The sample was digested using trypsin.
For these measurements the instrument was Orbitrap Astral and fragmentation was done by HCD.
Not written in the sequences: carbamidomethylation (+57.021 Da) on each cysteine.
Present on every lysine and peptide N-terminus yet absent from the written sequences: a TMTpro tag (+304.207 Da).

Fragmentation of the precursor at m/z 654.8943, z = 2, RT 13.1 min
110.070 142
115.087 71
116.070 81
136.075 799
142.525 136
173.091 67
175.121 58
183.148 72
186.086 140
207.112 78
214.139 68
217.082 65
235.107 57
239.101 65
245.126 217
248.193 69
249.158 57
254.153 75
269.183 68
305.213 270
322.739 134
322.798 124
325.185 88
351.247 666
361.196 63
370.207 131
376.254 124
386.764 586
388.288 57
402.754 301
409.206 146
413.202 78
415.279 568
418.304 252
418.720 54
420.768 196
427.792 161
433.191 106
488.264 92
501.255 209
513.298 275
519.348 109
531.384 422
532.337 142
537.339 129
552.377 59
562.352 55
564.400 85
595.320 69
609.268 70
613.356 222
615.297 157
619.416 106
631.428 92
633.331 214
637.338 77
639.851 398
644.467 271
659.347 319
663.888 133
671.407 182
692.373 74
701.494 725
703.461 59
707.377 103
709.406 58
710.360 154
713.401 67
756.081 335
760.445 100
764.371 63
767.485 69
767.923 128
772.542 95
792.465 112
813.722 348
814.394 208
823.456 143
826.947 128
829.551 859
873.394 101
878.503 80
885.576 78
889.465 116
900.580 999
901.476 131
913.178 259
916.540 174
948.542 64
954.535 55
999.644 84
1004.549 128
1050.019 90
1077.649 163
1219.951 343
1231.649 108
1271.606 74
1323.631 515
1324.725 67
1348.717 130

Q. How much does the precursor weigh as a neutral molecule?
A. Neutral mass: 1307.774 Da; formula: (m/z − 1.00728) × 2.

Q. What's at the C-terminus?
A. G (glycine).

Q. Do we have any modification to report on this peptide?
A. No modifications to list.

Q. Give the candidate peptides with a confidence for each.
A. LLLGAGAVAYG
Confidence: 0.99

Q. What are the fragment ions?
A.
| m/z | ion |
|---|---|
| 136.075 | Imm-Y |
| 186.086 | GAG internal |
| 239.101 | y2 |
| 305.213 | whole tag |
| 409.206 | y4 |
| 418.304 | b1 |
| 531.384 | b2 |
| 644.467 | b3 |
| 701.494 | b4 |
| 829.551 | b6 |
| 900.580 | b7 |
| 999.644 | b8 |

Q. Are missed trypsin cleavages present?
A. No.

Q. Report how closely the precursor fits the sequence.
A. theoretical_mz=654.8960; error=-2.5 ppm.

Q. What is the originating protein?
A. Prohibitin-2 (PHB2, Q99623), residues 25 to 35.

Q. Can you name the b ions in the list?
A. b1, b2, b3, b4, b6, b7 and b8.